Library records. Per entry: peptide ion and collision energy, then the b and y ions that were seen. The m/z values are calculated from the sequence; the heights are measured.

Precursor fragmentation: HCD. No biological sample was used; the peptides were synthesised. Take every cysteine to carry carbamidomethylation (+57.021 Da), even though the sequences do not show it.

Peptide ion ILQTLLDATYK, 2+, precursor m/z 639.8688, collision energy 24
(147.113, 305) [y1+],
(227.175, 4868) [b2+],
(310.176, 483) [y2+],
(355.234, 3289) [b3+],
(411.224, 466) [y3+],
(412.232, 202) [y7++],
(456.282, 1490) [b4+],
(482.261, 1106) [y4+],
(526.785, 5474) [y9++],
(569.366, 1544) [b5+],
(583.327, 1594) [y10++],
(597.288, 3547) [y5+],
(682.450, 467) [b6+],
(710.372, 7065) [y6+],
(797.477, 111) [b7+],
(823.456, 3784) [y7+],
(868.514, 66) [b8+],
(924.504, 9648) [y8+],
(969.562, 92) [b9+],
(1052.562, 10000) [y9+],
(1165.646, 1415) [y10+]

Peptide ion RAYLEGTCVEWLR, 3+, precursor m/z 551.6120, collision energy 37
(175.119, 4526) [y1+],
(288.203, 1862) [y2+],
(317.171, 500) [b5++],
(345.682, 185) [b6++],
(391.209, 2971) [b3+],
(431.716, 240) [y6++],
(474.282, 5610) [y3+],
(504.293, 5664) [b4+],
(603.325, 10000) [y4+],
(633.336, 5410) [b5+],
(690.357, 4165) [b6+],
(702.393, 6348) [y5+],
(791.405, 1470) [b7+],
(862.424, 4158) [y6+],
(951.435, 1326) [b8+],
(963.472, 317) [y7+],
(1020.493, 696) [y8+],
(1050.504, 160) [b9+],
(1179.546, 269) [b10+]

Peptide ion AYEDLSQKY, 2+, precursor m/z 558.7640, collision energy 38
(182.081, 2195) [y1+],
(235.108, 6904) [b2+],
(310.176, 10000) [y2+],
(364.150, 604) [b3+],
(438.235, 1340) [y3+],
(479.177, 1115) [b4+],
(525.267, 4216) [y4+],
(592.261, 142) [b5+],
(638.351, 2097) [y5+],
(753.378, 2773) [y6+],
(882.420, 3291) [y7+],
(1045.484, 297) [y8+]

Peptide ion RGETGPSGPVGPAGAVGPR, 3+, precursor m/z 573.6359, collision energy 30
(175.119, 721) [y1+],
(272.172, 381) [y2+],
(329.193, 817) [y3+],
(343.167, 252) [b7++],
(362.709, 4722) [y8++],
(371.678, 291) [b8++],
(420.204, 1257) [b9++],
(428.262, 906) [y4+],
(444.220, 409) [b4+],
(469.738, 486) [b10++],
(498.249, 673) [b11++],
(499.299, 415) [y5+],
(501.242, 1117) [b5+],
(517.791, 287) [y12++],
(546.775, 257) [b12++],
(556.320, 2507) [y6+],
(609.833, 1892) [y14++],
(627.357, 1840) [y7+],
(685.326, 803) [b7+],
(724.410, 10000) [y8+],
(742.348, 5386) [b8+],
(781.432, 3857) [y9+],
(880.500, 485) [y10+],
(938.469, 1217) [b10+],
(977.553, 214) [y11+],
(995.490, 2134) [b11+],
(1218.659, 258) [y14+]

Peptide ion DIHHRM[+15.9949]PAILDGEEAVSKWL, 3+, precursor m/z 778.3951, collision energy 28
(132.102, 4202) [y1+],
(229.118, 2778) [b2+],
(318.181, 5962) [y2+],
(366.177, 2549) [b3+],
(446.276, 2183) [y3+],
(487.735, 3276) [b8++],
(533.308, 4177) [y4+],
(544.277, 6704) [b9++],
(600.819, 2388) [b10++],
(658.332, 4426) [b11++],
(815.886, 5020) [b14++],
(851.404, 10000) [b15++],
(900.939, 9995) [b16++],
(944.455, 4414) [b17++],
(1008.502, 8901) [b18++],
(1018.520, 2094) [y9+],
(1101.542, 3491) [b19++]

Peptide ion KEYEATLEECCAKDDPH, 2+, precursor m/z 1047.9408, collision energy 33
(156.077, 3828) [y1+],
(253.130, 10000) [y2+],
(258.145, 596) [b2+],
(421.208, 742) [b3+],
(483.183, 850) [y4+],
(550.251, 566) [b4+],
(611.278, 585) [y5+],
(621.288, 996) [b5+],
(682.315, 546) [y6+],
(722.336, 450) [b6+],
(835.420, 638) [b7+],
(842.346, 705) [y7+],
(921.880, 555) [b15++],
(964.462, 663) [b8+],
(1002.377, 533) [y8+],
(1093.505, 607) [b9+],
(1131.419, 1096) [y9+],
(1260.462, 1442) [y10+],
(1373.546, 985) [y11+],
(1474.594, 829) [y12+],
(1842.752, 1301) [b15+]

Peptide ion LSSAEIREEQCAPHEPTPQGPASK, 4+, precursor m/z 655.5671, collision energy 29
(147.113, 381) [y1+],
(201.123, 2666) [b2+],
(201.621, 35) [y4++],
(234.145, 542) [y2+],
(288.155, 76) [b3+],
(305.182, 53) [y3+],
(342.687, 576) [y7++],
(359.193, 49) [b4+],
(393.211, 48) [y8++],
(402.235, 415) [y4+],
(441.738, 327) [y9++],
(459.256, 895) [y5+],
(488.235, 77) [b5+],
(506.259, 36) [y10++],
(574.788, 207) [y11++],
(587.315, 113) [y6+],
(612.284, 100) [b16+++],
(623.315, 1212) [y12++],
(658.833, 185) [y13++],
(673.650, 309) [y18+++],
(684.367, 1307) [y7+],
(711.344, 1100) [y19+++],
(736.346, 67) [b13++],
(738.849, 198) [y14++],
(754.359, 1318) [y20+++],
(772.362, 201) [b21+++],
(778.038, 1545) [y21+++],
(785.415, 109) [y8+],
(802.878, 122) [y15++],
(804.875, 112) [b14++],
(807.048, 10000) [y22+++],
(825.052, 507) [b23+++],
(836.059, 9546) [y23+++],
(867.399, 88) [y16++],
(869.397, 206) [b15++],
(882.468, 2325) [y9+],
(968.447, 111) [b17++],
(1009.971, 151) [y18++],
(1011.511, 347) [y10+],
(1148.569, 137) [y11+],
(1245.622, 198) [y12+]

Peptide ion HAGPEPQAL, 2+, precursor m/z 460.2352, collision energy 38
(132.102, 3589) [y1+],
(182.092, 385) [b4++],
(203.139, 2100) [y2+],
(209.103, 3931) [b2+],
(246.614, 331) [b5++],
(266.125, 1838) [b3+],
(295.140, 203) [b6++],
(363.178, 342) [b4+],
(492.220, 10000) [b5+],
(589.273, 404) [b6+],
(717.331, 1523) [b7+],
(788.369, 323) [b8+]

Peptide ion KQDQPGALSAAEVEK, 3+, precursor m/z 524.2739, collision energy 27
(147.113, 1913) [y1+],
(257.161, 236) [b2+],
(276.155, 850) [y2+],
(299.153, 787) [b5++],
(323.674, 364) [y6++],
(327.664, 2896) [b6++],
(363.182, 3018) [b7++],
(367.190, 1256) [y7++],
(372.188, 233) [b3+],
(375.224, 647) [y3+],
(419.725, 1143) [b8++],
(423.732, 1179) [y8++],
(463.241, 1304) [b9++],
(500.246, 2927) [b4+],
(504.266, 1847) [y4+],
(536.288, 1423) [y11++],
(575.304, 4812) [y5+],
(600.317, 1560) [y12++],
(646.341, 5190) [y6+],
(648.333, 931) [b13++],
(654.321, 3157) [b6+],
(725.358, 8447) [b7+],
(733.373, 10000) [y7+],
(838.442, 1462) [b8+],
(846.457, 2510) [y8+],
(917.494, 490) [y9+]